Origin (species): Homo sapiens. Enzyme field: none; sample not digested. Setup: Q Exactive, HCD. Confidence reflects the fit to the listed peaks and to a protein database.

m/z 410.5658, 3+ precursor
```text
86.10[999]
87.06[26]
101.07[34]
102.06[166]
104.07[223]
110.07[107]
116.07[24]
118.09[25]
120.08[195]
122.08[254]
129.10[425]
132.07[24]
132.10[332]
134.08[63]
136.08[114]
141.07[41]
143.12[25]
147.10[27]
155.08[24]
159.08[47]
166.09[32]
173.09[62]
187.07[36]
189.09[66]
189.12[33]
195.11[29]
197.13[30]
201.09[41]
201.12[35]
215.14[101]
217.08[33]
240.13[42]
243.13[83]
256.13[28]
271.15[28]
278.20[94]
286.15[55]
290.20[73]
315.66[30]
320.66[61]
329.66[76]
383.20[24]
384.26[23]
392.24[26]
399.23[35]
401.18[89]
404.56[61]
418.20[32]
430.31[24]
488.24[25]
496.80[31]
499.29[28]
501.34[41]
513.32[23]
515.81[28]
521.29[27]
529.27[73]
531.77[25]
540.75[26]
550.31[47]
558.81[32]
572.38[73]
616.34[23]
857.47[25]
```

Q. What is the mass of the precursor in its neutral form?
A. 1228.676 Da, calculated as (m/z − 1.00728) × 3.

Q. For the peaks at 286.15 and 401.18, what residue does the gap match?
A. They sit 115.03 apart, and that matches aspartate (D) (residue mass 115.03).

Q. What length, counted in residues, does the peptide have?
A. 11 residues.

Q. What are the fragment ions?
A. y1 at 132.10 | y2 at 189.12 | y4 at 430.31 | y5 at 501.34 | y6 at 572.38 | b2 at 286.15 | b3 at 401.18 | b4 at 529.27 | b5++ at 329.66 | b9++ at 521.29 | b4-H2O++ at 256.13 | b5-H2O++ at 320.66 | parent-H2O+++ at 404.56 | imm L/I at 86.10 | imm E at 102.06

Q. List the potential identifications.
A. REDKEAAKLGL (0.99)